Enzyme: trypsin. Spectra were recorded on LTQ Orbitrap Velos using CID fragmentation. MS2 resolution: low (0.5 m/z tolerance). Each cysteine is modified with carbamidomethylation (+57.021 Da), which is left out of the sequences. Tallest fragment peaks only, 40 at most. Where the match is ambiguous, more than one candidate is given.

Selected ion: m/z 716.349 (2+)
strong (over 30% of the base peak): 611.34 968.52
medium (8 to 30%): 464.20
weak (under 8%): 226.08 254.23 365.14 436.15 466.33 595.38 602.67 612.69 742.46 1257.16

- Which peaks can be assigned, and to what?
  466.33 -> y3 +YQR; 595.38 -> y4 +E; 742.46 -> y5 +F; 968.52 -> y7 +PE; 611.34 -> y10 2+ +PGV; 464.20 -> b5

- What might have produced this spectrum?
  [Gln->pyro-Glu]-QVPGVPEFEYQR (99%)